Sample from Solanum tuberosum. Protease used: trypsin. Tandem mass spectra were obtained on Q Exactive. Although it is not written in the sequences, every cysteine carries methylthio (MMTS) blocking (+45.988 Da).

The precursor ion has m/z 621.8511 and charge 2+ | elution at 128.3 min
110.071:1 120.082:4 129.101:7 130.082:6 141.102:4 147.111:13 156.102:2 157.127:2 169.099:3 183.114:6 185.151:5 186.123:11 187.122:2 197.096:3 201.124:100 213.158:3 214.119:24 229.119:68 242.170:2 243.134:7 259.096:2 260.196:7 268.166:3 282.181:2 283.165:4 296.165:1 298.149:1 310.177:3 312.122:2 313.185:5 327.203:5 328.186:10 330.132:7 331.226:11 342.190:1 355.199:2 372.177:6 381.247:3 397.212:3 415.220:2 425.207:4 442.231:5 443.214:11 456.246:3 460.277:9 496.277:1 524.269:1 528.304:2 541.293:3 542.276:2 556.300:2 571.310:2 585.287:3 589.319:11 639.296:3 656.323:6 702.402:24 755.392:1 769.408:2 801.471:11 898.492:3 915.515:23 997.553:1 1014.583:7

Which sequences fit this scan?
DLVNVLEEAIK (very high, 99%)

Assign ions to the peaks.
a2 (201.12); b2 (229.12); VN internal (214.12); y6 (702.40); y8 (915.52); y1 (147.11); y5 (589.32); y7 (801.47); LEEA internal (443.21); VN-CO internal (186.12); b3 (328.19); y4 (460.28); y9 (1014.58); y2 (260.20); y1-H2O (129.10); LE internal (243.13); LEE internal (372.18); LVN internal (327.20); b4 (442.23); VNV internal (313.19); b4-NH3 (425.21); b5 (541.29); b3-H2O (310.18); LV internal (213.16); y8-NH3 (898.49); NVLE internal (456.25); y5-H2O (571.31); b5-NH3 (524.27); y9-NH3 (997.55)

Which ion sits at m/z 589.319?
The peak at m/z 589.319 belongs to y5, i.e. the last 5 residues (EEAIK), charge 1+.

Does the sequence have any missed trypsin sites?
None were missed.